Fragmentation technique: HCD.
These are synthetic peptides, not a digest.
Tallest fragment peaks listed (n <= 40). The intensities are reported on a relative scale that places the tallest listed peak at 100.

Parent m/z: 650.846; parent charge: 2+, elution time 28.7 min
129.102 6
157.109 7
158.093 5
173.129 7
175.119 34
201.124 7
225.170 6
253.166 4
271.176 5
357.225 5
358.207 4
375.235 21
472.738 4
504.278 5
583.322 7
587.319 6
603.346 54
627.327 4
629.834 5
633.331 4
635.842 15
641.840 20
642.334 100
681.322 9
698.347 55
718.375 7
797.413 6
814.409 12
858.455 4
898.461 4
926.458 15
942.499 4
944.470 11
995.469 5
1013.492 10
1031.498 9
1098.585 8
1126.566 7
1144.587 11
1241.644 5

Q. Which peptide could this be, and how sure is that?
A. RLSPEDVESIR (prob. 99%)

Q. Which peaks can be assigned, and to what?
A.
175.119 y1
375.235 y3
504.278 y4
603.346 y5
718.375 y6
944.470 y8
472.738 y8++
1031.498 y9
1144.587 y10
357.225 b3
583.322 b5
698.347 b6
797.413 b7
926.458 b8
1013.492 b9
1126.566 b10
157.109 y1-H2O
158.093 y1-NH3
271.176 y2-NH3
358.207 y3-NH3
253.166 b2-NH3
681.322 b6-NH3
898.461 a8
1098.585 a10
641.840 precursor-H2O++
642.334 precursor-NH3++
173.129 internal-LS-CO
201.124 internal-LS

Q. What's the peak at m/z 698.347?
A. For m/z 698.347, the assignment is b6: the first 6 residues (RLSPED), charge 1+.

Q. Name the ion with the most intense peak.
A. m/z 642.334 is due to precursor-NH3++, that is, the whole peptide after loss of ammonia.

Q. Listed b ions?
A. b3, b5, b6, b7, b8, b9 and b10.

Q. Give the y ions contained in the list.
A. y1, y3, y4, y5, y6, y8, y9 and y10.